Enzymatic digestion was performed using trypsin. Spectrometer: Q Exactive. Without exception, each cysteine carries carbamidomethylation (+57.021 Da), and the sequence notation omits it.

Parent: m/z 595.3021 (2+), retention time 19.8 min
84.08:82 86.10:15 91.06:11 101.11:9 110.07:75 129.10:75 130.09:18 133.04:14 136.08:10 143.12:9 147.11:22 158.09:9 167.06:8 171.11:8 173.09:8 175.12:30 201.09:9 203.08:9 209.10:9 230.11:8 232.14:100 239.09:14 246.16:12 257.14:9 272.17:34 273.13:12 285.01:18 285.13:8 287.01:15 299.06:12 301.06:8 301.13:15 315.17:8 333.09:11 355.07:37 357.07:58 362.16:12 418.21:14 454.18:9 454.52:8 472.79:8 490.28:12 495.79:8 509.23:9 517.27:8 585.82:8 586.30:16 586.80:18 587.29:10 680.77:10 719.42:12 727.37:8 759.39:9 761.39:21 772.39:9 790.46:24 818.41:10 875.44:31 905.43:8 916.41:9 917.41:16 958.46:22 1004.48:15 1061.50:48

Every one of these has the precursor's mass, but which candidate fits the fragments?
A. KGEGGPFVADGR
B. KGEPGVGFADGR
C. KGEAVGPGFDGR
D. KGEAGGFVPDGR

A - KGEGGPFVADGR. Matching b and y ions: 12 for A, 9 for B, 7 for C and 7 for D.

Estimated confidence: high, 99%
Annotated peaks: 84.08 = immonium K-17; 101.11 = a1; 158.09 = y1-17; 175.12 = y1; 232.14 = y2; 315.17 = b3; 418.21 = y4; 509.23 = b6-17; 517.27 = y5; 586.30 = prec-18^2; 586.80 = prec-17^2; 761.39 = y7; 772.39 = b8; 818.41 = y8; 875.44 = y9; 958.46 = b10; 1004.48 = y10; 1061.50 = y11